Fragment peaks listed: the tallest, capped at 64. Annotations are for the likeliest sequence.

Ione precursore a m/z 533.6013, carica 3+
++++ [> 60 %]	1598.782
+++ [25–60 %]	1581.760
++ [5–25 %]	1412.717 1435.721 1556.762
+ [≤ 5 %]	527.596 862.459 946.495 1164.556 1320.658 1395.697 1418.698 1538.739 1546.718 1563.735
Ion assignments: p-H2O+++ = 527.596, y(6) = 862.459, b(9) = 1164.556, b(10) = 1320.658, y(10)-NH3 = 1395.697, y(10) = 1412.717, p = 1598.782
Matches: {"GEHRQERRDRPY": "very likely"}
Modified residues: none
Formula: C65H103N27O21
Calculated mass: 1597.7822 Da
Error: -0.1 ppm
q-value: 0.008
Residues the ladder does not order: G1-E2, H3-E6, R7-D9, P11-Y12

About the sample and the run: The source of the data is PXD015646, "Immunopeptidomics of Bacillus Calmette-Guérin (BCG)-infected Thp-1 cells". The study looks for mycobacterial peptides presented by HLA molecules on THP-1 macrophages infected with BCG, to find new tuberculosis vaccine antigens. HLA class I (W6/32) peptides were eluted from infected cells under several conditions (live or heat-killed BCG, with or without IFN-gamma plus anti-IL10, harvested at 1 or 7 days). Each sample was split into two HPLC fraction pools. Recorded for this sample: organism: Homo sapiens infected with Mycobacterium bovis BCG; strain: THP-1; material: macrophage-like cells (PMA-differentiated); treatment: infection with BCG-GFP; extract: HLA class I-bound peptides (W6/32 immunoprecipitation); fraction: pooled odd HPLC fractions. These are peptides measured without any protease digest. Instrument for these spectra: Orbitrap Fusion Lumos.